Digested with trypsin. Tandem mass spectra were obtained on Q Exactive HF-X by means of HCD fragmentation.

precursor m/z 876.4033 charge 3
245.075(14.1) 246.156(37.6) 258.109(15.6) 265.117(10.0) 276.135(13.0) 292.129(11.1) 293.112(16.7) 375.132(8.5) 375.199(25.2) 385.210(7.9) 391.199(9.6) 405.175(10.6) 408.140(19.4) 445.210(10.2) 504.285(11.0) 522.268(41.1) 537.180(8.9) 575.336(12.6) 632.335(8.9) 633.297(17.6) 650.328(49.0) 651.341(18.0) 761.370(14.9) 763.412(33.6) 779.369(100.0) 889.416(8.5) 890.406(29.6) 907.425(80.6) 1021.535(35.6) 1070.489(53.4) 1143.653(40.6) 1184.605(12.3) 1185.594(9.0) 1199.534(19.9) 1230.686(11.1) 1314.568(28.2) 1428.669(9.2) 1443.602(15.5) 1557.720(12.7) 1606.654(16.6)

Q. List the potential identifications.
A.
#1 FKDIFQEIYEDEYQEQFEAR, very strong

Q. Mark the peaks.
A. [(245.075, "int. ED"), (246.156, "y2"), (258.109, "int. QE"), (265.117, "int. YE-CO"), (276.135, "int. FQ"), (292.129, "int. YQ"), (293.112, "int. YE"), (375.199, "y3"), (391.199, "b3"), (405.175, "int. FQE"), (408.140, "int. YED"), (445.210, "y7-H2O++"), (504.285, "b4"), (522.268, "y4"), (537.180, "int. YEDE"), (633.297, "y5-NH3"), (650.328, "y5"), (779.369, "y6"), (889.416, "y7-H2O"), (890.406, "y7-NH3"), (907.425, "y7"), (1021.535, "b8"), (1070.489, "y8"), (1184.605, "b9"), (1199.534, "y9"), (1314.568, "y10"), (1428.669, "b11"), (1443.602, "y11"), (1557.720, "b12"), (1606.654, "y12")]

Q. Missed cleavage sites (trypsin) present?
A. Uncut after K2; total 1.

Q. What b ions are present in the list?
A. b3, b4, b8, b9, b11 and b12.

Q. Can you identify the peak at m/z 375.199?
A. m/z 375.199 is identified as y3, representing the last 3 residues (EAR), charge 1+.

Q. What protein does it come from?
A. Isocitrate dehydrogenase [NADP] (Esi_0048_0101, D7G2Q2), residues 264 to 283.